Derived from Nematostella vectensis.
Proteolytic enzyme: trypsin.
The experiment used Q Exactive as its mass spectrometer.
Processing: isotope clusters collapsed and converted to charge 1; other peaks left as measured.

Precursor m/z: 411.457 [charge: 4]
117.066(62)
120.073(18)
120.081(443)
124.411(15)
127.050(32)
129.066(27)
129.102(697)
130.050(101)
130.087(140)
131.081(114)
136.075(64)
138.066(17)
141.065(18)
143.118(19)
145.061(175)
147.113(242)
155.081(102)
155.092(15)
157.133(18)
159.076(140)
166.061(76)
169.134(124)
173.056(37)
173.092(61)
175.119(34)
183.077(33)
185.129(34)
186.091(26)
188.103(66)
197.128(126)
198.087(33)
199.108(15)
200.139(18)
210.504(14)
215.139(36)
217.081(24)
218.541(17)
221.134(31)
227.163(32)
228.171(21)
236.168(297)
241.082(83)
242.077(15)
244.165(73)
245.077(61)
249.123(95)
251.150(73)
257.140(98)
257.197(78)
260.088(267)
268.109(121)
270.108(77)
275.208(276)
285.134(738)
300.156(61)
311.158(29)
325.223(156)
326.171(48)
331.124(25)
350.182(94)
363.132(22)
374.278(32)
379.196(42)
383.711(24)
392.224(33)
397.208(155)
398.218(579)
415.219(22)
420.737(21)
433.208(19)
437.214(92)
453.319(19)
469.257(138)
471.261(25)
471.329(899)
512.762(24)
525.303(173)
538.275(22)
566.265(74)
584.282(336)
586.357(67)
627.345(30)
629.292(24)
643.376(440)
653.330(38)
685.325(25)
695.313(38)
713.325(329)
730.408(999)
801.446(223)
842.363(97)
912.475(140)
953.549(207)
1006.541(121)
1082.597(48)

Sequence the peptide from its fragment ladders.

The precursor sits at m/z 411.457 with charge 4+, so the neutral mass is 1641.799 Da.

y ions in order from the C-terminus, measured from water plus a proton (19.018):
y1 147.113: +128.095 = K
y2 275.208: +128.095 = K
y3 374.278: +99.070 = V
y4 471.329: +97.051 = P
y5 586.357: +115.028 = D
y6 643.376: +57.019 = G
y7 730.408: +87.032 = S
y8 801.446: +71.038 = A
Difference between MH+ and the last y ion: 841.36 = residues not identified by this step

b ions: N-terminus first, starting mass one proton (1.007):
b2 285.134: +284.127 = a gap (could be F + H, in either order)
b3 398.218: +113.084 = L/I
b4 469.257: +71.039 = A
b5 584.282: +115.025 = D
b6 713.325: +129.043 = E
b7 842.363: +129.038 = E

From these steps alone: [284.127 Da]LADEEASGDPVKK. L = Leu or Ile.

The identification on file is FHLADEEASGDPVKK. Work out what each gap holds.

284.127: FH, 284.127 by calculation
Calculated mass 1641.800 Da; observed 1641.799 Da.

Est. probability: 99%
Fragment assignments: 117.066 int. SG-28, 120.081 imm(F), 127.050 int. SG-18, 129.102 y(1)-18, 130.087 y(1)-17, 131.081 int. AS-28, 141.065 int. AS-18, 145.061 int. SG, 147.113 y(1), 157.133 int. LA-28, 159.076 int. AS, 169.134 int. PV-28, 173.056 int. GD, 185.129 int. LA, 197.128 int. PV, 217.081 int. DE-28, 228.171 int. VK, 236.168 y(4)^2, 242.077 int. SGD-18, 245.077 int. DE, 251.150 int. HL, 257.140 a(2), 257.197 y(2)-18, 260.088 int. SGD, 270.108 int. GDP, 275.208 y(2), 285.134 b(2), 300.156 int. LAD, 325.223 int. PVK, 331.124 int. ASGD, 374.278 y(3), 392.224 y(8)-18^2, 398.218 b(3), 437.214 int. HLAD, 453.319 y(4)-18, 469.257 b(4), 471.329 y(4), 584.282 b(5), 586.357 y(5), 643.376 y(6), 695.313 b(6)-18, 713.325 b(6), 730.408 y(7), 801.446 y(8), 842.363 b(7), 912.475 y(9)-18